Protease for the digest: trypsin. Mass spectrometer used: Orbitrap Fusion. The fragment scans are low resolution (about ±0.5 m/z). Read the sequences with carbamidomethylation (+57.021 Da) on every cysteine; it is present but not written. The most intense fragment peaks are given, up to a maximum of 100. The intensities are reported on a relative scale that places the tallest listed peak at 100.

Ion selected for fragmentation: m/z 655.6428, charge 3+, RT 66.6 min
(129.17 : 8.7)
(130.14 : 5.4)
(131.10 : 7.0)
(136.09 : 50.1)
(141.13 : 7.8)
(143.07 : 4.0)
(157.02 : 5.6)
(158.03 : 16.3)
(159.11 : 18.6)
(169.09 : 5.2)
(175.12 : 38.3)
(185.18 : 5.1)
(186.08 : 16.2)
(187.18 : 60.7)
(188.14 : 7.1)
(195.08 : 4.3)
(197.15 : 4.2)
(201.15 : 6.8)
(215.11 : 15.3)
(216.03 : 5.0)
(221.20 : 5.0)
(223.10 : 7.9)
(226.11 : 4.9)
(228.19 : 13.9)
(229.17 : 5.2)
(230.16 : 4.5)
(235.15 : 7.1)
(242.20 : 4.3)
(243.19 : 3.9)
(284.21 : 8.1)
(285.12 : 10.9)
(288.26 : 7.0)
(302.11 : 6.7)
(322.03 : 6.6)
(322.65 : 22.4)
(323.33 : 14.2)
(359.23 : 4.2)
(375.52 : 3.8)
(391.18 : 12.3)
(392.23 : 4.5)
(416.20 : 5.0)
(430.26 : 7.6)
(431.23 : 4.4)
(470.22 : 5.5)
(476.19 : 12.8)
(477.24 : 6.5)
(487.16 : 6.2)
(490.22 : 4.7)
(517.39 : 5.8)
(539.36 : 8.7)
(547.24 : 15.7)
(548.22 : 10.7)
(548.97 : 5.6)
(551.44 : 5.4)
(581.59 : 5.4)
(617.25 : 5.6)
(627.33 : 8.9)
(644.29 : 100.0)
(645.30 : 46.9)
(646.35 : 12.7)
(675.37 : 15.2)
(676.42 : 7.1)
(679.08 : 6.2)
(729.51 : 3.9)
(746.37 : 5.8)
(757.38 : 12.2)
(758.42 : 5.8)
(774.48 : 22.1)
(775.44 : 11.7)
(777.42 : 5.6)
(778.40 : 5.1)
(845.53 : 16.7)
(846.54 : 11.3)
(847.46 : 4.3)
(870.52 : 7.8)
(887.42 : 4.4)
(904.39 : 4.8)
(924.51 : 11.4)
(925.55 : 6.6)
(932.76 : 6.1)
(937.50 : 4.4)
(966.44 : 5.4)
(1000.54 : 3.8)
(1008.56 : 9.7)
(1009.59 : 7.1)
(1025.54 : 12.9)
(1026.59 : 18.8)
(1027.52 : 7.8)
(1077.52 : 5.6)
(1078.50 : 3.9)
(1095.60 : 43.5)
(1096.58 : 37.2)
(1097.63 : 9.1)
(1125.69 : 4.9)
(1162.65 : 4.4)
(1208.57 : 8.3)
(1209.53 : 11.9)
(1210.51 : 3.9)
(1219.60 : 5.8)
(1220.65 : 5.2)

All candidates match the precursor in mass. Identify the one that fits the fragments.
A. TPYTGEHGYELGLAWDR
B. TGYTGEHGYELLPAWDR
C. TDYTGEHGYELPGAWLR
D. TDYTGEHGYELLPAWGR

Answer: B
b and y ions matched to peaks: 6 for A, 20 for B, 7 for C and 5 for D.

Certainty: 0.99
Fragment annotation: [(175.12, "y1 +R"), (476.19, "y3 +WD"), (547.24, "y4 +A"), (644.29, "y5 +P"), (322.65, "y5++"), (757.38, "y6 +L"), (870.52, "y7 +L"), (1162.65, "y9 +YE"), (1219.60, "y10 +G"), (322.03, "b3 +TGY"), (746.37, "b7"), (966.44, "b9 +GY"), (1095.60, "b10 +E"), (1208.57, "b11 +L"), (158.03, "y1-NH3"), (627.33, "y5-NH3"), (539.36, "b10-H2O++"), (131.10, "a2"), (136.09, "imm. Y"), (645.30, "y5 isotope"), (758.42, "y6 isotope"), (1096.58, "b10 isotope"), (1220.65, "y10 isotope")]